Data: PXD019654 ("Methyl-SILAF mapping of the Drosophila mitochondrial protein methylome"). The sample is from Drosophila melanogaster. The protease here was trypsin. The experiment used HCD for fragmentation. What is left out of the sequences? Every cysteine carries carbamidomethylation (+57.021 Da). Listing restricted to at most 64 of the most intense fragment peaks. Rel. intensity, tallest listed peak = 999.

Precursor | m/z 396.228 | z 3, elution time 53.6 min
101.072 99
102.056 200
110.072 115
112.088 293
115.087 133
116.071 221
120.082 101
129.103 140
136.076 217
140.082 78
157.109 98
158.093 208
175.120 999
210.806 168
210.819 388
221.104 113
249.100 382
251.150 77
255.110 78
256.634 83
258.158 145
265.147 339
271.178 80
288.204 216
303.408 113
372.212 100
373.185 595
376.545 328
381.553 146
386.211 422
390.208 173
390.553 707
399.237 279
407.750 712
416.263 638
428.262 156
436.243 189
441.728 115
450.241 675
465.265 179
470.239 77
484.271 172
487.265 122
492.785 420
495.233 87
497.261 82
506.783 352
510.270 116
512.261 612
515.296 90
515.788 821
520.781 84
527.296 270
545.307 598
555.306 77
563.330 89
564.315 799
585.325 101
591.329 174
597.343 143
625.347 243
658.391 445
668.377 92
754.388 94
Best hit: RTDRLEQLR (confidence 99%)
Mods: none | Elemental formula: C48H87N19O16 | Monoisotopic mass: 1185.6578 Da | Share of listed intensity explained: 63% | Bond coverage: 8 of 8 | Precursor neutral mass: 1185.662 Da
Assigned peaks: [(175.120, "y1"), (515.788, "y8^2"), (407.750, "y6^2"), (390.553, "parent-17^3"), (450.241, "b7^2"), (416.263, "y3"), (512.261, "b4-17"), (545.307, "y4"), (373.185, "b3"), (658.391, "y5"), (386.211, "b6^2"), (506.783, "b8^2"), (265.147, "b4^2"), (112.088, "imm. R-17"), (399.237, "y3-17"), (527.296, "y4-18"), (625.347, "b5-17"), (288.204, "y2"), (158.093, "y1-17"), (102.056, "imm. E"), (465.265, "y7^2"), (258.158, "b2"), (441.728, "b7-17^2"), (101.072, "imm. Q"), (157.109, "y1-18"), (754.388, "b6-17"), (256.634, "b4-17^2"), (271.178, "y2-17")]